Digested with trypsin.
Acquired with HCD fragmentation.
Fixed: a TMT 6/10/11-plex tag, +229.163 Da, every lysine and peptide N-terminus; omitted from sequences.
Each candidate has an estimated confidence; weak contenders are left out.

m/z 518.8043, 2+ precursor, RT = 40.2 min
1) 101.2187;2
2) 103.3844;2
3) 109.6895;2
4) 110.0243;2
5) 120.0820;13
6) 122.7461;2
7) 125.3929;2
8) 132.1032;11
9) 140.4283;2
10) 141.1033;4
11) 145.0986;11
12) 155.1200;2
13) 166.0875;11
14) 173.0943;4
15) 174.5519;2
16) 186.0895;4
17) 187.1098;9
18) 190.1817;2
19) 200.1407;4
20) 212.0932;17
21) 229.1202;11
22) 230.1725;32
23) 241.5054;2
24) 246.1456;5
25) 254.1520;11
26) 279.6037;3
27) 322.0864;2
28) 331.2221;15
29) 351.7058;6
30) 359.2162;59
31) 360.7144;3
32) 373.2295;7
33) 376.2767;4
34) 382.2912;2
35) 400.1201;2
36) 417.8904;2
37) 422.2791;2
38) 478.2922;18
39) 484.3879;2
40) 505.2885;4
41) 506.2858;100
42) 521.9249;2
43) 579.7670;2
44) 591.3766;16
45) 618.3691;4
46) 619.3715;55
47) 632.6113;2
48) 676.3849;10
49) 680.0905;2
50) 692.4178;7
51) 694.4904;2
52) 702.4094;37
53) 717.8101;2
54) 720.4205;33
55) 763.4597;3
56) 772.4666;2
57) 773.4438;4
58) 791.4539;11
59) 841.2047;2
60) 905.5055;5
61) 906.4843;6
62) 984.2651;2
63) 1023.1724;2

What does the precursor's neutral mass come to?
Result 1035.594 Da; calc: (m/z − 1.00728) × 2.

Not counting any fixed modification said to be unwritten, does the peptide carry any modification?
None to report.

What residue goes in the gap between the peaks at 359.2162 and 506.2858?
The interval measures 147.0696 and matches phenylalanine (F), residue mass 147.0684.

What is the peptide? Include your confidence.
{"EFLTANL": "firm"}

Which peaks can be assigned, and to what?
120.0820 Imm-F
132.1032 y1
145.0986 int(TA-CO)
173.0943 int(TA)
186.0895 int(AN)
229.1202 y2-NH3
230.1725 tag ion
246.1456 y2
331.2221 a1
359.2162 b1
478.2922 a2
506.2858 b2
591.3766 a3
619.3715 b3
702.4094 b4-H2O
720.4205 b4
763.4597 a5
773.4438 b5-H2O
791.4539 b5
905.5055 b6

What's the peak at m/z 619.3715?
Ion: b3. m/z: 619.3715. Corresponds to the first 3 residues (EFL), charge 1+.